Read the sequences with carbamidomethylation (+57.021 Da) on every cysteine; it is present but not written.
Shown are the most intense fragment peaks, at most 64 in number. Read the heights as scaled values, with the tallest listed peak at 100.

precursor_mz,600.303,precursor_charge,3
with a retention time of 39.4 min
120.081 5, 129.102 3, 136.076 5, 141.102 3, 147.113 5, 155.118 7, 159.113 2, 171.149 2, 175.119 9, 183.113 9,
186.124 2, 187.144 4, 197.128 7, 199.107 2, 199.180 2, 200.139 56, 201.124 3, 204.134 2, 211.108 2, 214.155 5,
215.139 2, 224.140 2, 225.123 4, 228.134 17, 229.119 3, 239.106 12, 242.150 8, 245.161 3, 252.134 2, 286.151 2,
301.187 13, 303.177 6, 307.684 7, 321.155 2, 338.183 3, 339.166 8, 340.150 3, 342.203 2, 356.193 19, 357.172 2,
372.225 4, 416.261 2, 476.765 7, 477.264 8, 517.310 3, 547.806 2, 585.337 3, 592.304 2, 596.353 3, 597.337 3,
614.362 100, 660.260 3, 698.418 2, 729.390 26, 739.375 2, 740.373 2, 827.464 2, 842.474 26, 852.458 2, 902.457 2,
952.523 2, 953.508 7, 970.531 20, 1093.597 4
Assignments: {"147.113": "y1 +K", "204.134": "y2 +G", "301.187": "y3 +P", "372.225": "y4 +A", "585.337": "y6 +NV", "698.418": "y7 +I", "827.464": "y8 +E", "660.260": "b7", "129.102": "y1-H2O", "186.124": "y2-H2O"}
Suggested sequence: TGQNSGDVNVEINVAPGK
Confidence in the match: 90%
Lower-ranked matches: none in contention
Modifications: none; Molecular formula: C74H123N23O29; Matched intensity: 8%; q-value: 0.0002; Source protein: Keratin, type I cytoskeletal 9 (KRT9, P35527); Residues: 300-317; Neutral mass: 1797.887 Da; Order not fixed by the main ion series: T1-D7, V8-V10, N13-V14

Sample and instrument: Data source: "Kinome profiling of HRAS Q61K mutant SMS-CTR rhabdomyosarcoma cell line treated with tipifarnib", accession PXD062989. The origin of the sample is Homo sapiens. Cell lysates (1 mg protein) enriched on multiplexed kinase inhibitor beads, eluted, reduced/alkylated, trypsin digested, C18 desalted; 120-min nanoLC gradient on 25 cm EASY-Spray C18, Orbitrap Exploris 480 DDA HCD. Sample conditions: strain: SMS-CTR; material: rhabdomyosarcoma cell line; genotype: HRAS Q61K mutant; extract: multiplexed kinase inhibitor bead enrichment. Protease: trypsin. How were the ions fragmented? By HCD.